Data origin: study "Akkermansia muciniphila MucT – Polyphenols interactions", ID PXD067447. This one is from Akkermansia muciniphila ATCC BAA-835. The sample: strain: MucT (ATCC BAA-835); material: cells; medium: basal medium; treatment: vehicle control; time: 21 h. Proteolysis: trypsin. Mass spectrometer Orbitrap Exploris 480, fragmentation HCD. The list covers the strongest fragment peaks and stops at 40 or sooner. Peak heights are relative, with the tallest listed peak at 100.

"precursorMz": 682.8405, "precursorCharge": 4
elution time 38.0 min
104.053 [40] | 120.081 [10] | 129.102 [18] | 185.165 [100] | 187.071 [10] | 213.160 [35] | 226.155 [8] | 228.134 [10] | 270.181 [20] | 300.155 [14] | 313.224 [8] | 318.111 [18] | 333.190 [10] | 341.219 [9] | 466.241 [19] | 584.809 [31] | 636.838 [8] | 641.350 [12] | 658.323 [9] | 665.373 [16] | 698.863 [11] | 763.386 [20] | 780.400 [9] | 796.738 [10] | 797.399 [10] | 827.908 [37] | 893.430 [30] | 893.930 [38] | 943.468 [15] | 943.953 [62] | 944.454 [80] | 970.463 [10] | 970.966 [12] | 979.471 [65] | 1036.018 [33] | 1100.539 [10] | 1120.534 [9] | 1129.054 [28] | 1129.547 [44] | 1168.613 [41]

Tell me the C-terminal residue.
Arginine [R].

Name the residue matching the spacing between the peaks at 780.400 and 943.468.
The separation is 163.068, consistent with tyrosine (Y) at residue mass 163.063.

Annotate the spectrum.
466.241 → y4+
665.373 → y6+
333.190 → y6++
780.400 → y7+
943.468 → y8+
1168.613 → y10+
584.809 → y10++
641.350 → y11++
698.863 → y12++
763.386 → y13++
827.908 → y14++
943.953 → y16++
979.471 → y17++
1036.018 → y18++
1100.539 → y19++
1129.054 → y20++
213.160 → b2+
270.181 → b3+
341.219 → b4+
658.323 → b7+
970.463 → y17-H2O++
970.966 → y17-NH3++
1120.534 → y20-NH3++
185.165 → a2+
313.224 → a4+
187.071 → int(GE)
226.155 → int(PK)
228.134 → int(VGA)
300.155 → int(GEL)
318.111 → int(MGE)
104.053 → imm. M
944.454 → y16++ M+1
1129.547 → y20++ M+1

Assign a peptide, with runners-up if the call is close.
* LVGAMGELATMEEDLPKYDAKGYAR, probability 0.99